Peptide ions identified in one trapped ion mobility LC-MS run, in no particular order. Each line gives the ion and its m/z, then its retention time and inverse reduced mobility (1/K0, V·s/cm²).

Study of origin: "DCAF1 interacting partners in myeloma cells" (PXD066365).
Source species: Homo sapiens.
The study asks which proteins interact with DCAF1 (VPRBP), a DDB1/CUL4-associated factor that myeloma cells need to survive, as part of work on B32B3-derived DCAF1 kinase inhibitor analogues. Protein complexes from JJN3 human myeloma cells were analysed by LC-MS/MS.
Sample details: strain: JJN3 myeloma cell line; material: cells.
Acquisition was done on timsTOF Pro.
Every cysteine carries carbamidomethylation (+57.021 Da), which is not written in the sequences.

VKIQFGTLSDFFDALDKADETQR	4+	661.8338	107.1	0.860
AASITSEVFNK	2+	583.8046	59.5	0.872
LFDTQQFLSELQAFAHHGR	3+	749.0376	106.6	0.947
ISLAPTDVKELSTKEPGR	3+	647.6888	63.3	0.885
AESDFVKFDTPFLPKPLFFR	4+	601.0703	105.5	0.908
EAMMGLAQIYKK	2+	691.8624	67.3	1.015
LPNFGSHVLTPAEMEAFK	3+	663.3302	91.5	0.853
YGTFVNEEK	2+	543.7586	42.8	0.854
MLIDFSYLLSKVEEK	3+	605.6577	108.8	0.900
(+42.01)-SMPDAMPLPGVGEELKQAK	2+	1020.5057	94.0	1.184
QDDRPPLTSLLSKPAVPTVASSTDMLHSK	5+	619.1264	89.0	0.947
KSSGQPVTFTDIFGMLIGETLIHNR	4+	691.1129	114.2	0.906
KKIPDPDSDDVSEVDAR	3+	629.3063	44.4	0.835
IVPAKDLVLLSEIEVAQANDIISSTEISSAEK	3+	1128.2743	113.4	1.121
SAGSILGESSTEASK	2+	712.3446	45.7	0.955
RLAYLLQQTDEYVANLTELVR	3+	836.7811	111.5	0.960
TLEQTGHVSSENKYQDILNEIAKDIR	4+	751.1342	94.4	0.957
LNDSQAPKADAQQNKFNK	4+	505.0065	33.9	0.810
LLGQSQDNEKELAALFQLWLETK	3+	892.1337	113.2	1.002
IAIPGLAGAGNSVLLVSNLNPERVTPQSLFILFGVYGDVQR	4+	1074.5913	118.7	1.249
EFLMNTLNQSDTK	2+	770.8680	72.3	1.023
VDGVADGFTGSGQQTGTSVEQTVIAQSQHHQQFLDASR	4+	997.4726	88.8	1.108
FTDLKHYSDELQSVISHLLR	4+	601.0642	110.2	0.871
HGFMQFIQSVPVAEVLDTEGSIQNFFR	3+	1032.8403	117.2	1.043
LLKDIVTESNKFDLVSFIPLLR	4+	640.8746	110.8	0.928
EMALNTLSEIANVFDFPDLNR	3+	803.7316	117.5	0.989